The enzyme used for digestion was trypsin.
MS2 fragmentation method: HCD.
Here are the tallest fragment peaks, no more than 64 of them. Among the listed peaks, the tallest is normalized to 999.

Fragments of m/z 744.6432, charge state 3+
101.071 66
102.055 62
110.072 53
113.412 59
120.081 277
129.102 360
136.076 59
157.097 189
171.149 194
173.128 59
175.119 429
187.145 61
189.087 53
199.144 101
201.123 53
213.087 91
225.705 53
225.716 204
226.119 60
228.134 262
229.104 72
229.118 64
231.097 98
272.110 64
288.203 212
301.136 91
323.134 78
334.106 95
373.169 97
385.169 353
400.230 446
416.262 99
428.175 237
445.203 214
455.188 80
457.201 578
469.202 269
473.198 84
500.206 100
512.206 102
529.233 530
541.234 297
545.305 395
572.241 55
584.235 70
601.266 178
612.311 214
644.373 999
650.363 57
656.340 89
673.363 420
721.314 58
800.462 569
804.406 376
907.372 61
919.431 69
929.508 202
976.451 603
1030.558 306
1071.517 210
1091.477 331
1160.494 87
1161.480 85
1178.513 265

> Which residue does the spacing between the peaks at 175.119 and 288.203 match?
The separation is 113.084, consistent with leucine or isoleucine (L/I) at residue mass 113.084.

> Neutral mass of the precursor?
The expression (m/z − 1.00728) × 3 evaluates to 2230.908 Da.

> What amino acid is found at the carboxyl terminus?
Arginine, R.

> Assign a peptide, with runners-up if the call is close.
{"DNKDTFGEM[Oxidation]SDGDMQEQLR": "99%"}

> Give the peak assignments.
175.119 y1 +R | 288.203 y2 +L | 416.262 y3 +Q | 545.305 y4 +E | 673.363 y5 +Q | 804.406 y6 +M | 919.431 y7 +D | 976.451 y8 +G | 1091.477 y9 +D | 1178.513 y10 +S | 473.198 b4 | 721.314 b6 +TF | 907.372 b8 +GE | 656.340 y5-NH3 | 1160.494 y10-H2O | 1161.480 y10-NH3 | 455.188 b4-H2O | 445.203 a4 | 334.106 internal-GEM[Oxidation] | 101.071 immonium Q | 102.055 immonium E | 120.081 immonium F

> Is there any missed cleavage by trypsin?
1 altogether: after K3.